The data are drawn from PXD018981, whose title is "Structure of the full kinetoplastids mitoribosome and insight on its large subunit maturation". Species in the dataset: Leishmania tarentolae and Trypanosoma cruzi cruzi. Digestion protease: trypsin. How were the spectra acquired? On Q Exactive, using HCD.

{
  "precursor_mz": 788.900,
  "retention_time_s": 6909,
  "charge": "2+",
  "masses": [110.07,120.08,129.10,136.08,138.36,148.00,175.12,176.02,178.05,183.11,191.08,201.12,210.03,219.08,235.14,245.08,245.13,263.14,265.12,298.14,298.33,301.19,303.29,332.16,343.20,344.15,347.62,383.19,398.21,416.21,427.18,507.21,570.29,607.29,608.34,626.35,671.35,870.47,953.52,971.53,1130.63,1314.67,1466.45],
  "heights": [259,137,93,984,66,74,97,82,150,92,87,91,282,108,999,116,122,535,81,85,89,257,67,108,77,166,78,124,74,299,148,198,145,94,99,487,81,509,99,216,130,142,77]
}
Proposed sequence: YVEDVTPFPLN[Deamidated]GPK
Match confidence: confident
Molecular formula: C74H109N15O23
Backbone bonds with an ion: 7 of 13
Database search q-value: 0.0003
Source protein: Uncharacterized protein (LtaPh_0503500, A0A640K7X8)
Residues: 355-368
Taxon: Leishmania tarentolae
Measured neutral mass: 1575.785 Da
Order not shown by the fragments: Y1-V2, E3-D4, P7-F8, P9-L10, G12-K14
What each peak is: {"imm. F": 120.08, "y1-H2O+": 129.10, "imm. Y": 136.08, "internal-VT-H2O": 183.11, "internal-VT": 201.12, "a2+": 235.14, "internal-ED": 245.08, "b2-H2O+": 245.13, "b2+": 263.14, "y3+": 301.19, "internal-VED": 344.15, "internal-PLN[Deamidated]G": 383.19, "y4-H2O+": 398.21, "y4+": 416.21, "b4+": 507.21, "internal-PFPLN[Deamidated]": 570.29, "y6+": 626.35, "y8+": 870.47, "y9-H2O+": 953.52, "y9+": 971.53, "y12+": 1314.67}